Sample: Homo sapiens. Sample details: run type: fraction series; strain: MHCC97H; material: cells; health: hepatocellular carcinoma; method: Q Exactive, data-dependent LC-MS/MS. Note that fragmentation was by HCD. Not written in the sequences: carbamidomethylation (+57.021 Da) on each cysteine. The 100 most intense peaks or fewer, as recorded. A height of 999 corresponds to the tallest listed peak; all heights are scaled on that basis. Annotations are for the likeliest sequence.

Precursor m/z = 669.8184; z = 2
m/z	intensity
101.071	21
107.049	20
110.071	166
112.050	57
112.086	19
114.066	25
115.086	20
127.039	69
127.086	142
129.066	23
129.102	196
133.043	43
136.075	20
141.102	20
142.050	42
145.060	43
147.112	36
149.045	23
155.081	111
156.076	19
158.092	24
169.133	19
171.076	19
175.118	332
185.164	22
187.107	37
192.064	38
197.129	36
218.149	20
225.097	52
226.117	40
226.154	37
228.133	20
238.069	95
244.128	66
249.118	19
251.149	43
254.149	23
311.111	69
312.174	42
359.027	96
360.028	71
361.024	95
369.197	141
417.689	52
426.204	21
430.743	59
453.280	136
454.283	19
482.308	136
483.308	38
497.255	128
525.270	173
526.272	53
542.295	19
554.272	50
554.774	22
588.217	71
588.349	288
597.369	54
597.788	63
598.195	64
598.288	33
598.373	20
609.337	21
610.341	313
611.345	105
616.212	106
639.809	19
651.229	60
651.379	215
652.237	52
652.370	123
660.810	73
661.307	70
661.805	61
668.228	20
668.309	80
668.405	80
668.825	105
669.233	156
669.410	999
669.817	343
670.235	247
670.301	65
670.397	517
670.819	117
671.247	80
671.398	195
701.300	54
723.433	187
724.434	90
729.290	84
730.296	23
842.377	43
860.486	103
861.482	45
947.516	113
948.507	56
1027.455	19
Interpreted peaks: 175.118: y1; 312.174: y2; 369.197: y3; 497.255: y4; 610.341: y5; 723.433: y6; 860.486: y7; 430.743: y7²⁺; 947.516: y8; 554.272: y9²⁺; 597.788: y10²⁺; 145.060: b2; 616.212: b6; 729.290: b7; 842.377: b8; 1027.455: b10; 158.092: y1-NH3; 598.195: b6-H2O; 588.217: a6; 701.300: a7; 660.810: parent-H2O²⁺; 669.817: parent²⁺; 101.071: imm Q; 110.071: imm H; 112.086: imm R-NH3; 133.043: imm C(cam); 554.774: y9²⁺ 13C; 598.288: y10²⁺ 13C; 611.345: y5 13C; 661.307: parent-H2O²⁺ 13C; 661.805: parent-H2O²⁺ 13C2; 724.434: y6 13C; 730.296: b7 13C; 861.482: y7 13C
Best hit: SGSCSHILQGHR
Confidence: 0.99
Alternatives: n/a
Modified residues: only the fixed ones
Chemical formula: C53H87N21O18S
Mass error: -2.7 ppm
Matched intensity: 35%
Protein: DNA excision repair protein ERCC-8 (ERCC8, Q13216)
Position in protein: 175-186
Observed mass: 1337.622 Da
Order taken from the database: S1-G2